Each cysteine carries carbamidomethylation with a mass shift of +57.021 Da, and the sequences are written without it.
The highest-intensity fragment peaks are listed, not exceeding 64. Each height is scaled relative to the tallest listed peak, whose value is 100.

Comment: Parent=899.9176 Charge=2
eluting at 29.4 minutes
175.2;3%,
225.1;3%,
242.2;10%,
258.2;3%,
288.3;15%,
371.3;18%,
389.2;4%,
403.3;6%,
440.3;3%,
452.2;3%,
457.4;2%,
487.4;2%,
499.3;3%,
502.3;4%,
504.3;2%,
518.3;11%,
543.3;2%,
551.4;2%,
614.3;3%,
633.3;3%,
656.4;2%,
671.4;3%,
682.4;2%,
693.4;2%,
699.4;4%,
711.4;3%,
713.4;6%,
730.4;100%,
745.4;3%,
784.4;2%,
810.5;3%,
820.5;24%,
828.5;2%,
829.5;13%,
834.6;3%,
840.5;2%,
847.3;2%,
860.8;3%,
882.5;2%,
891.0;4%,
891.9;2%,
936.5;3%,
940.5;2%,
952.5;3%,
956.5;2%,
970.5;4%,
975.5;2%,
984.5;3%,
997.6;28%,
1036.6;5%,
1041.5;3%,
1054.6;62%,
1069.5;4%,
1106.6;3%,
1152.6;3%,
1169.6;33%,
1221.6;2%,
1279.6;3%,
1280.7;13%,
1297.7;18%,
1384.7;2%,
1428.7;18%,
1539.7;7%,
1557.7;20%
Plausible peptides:
  IQEMQDGPAVPDDDLR | almost certain, 99%
Modified residues: none; Theoretical neutral mass: 1797.8203 Da; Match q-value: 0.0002
Assignments: 175.2 is y1, 225.1 is b2-NH3, 242.2 is b2, 288.3 is y2, 371.3 is b3, 403.3 is y3, 499.3 is y9++, 502.3 is b4, 518.3 is y4, 633.3 is y5, 713.4 is y6-NH3, 730.4 is y6, 745.4 is b6, 784.4 is b7-H2O, 829.5 is y7, 891.0 is parent-H2O++, 952.5 is b9-H2O, 970.5 is b9, 997.6 is y9, 1036.6 is y10-H2O, 1041.5 is a10, 1054.6 is y10, 1069.5 is b10, 1152.6 is y11-NH3, 1169.6 is y11, 1279.6 is y12-H2O, 1280.7 is y12-NH3, 1297.7 is y12, 1428.7 is y13, 1539.7 is y14-H2O, 1557.7 is y14

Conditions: Recorded for this sample: run type: fraction series; organism: Candidatus Nanohaloarchaeum antarcticus with Halorubrum lacusprofundi (enrichment co-culture); material: cells (whole cell protein extract); extract: SDS-PAGE gel slice, in-gel trypsin digest; fraction: gel slice below 52 kDa. enzyme=trypsin. Data were collected on Orbitrap Fusion Lumos. Low-resolution MS/MS; allow 0.5 m/z on fragment masses.